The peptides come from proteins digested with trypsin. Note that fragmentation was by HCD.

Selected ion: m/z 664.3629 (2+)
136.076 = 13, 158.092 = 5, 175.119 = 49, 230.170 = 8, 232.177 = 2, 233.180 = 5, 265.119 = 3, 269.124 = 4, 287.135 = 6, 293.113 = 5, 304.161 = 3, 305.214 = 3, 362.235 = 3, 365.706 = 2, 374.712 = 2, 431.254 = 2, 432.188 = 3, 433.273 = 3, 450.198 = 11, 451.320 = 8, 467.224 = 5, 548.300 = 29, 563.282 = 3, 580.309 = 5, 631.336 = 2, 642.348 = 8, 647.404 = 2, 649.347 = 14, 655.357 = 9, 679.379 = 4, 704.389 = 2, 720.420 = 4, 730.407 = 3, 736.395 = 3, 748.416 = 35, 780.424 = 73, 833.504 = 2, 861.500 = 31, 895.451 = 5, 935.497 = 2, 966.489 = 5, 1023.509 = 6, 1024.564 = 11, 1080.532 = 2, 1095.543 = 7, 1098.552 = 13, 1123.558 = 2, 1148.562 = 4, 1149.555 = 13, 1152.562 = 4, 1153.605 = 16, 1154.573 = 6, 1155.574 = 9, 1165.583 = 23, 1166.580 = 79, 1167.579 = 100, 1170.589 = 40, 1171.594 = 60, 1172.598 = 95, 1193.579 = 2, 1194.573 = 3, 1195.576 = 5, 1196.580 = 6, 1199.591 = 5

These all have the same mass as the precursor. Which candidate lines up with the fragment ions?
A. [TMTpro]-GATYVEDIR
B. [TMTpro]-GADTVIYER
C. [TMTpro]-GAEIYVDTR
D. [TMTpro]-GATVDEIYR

[TMTpro]-GADTVIYER, choice B. In terms of matched b and y ions, the counts are 7 for A, 16 for B, 6 for C and 8 for D.

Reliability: high
Assignments: y1 = 175.119; y2 = 304.161; y3 = 467.224; y4 = 580.309; y5 = 679.379; y6 = 780.424; y7 = 895.451; y8 = 966.489; b1 = 362.235; b2 = 433.273; b3 = 548.300; b4 = 649.347; b5 = 748.416; b6 = 861.500; b7 = 1024.564; b8 = 1153.605; y1-NH3 = 158.092; y2-NH3 = 287.135; y3-NH3 = 450.198; y4-NH3 = 563.282; b4-H2O = 631.336; b5-H2O = 730.407; a5 = 720.420; a6 = 833.504; precursor-H2O²⁺ = 655.357; imm(Y) = 136.076; cleaved tag = 305.214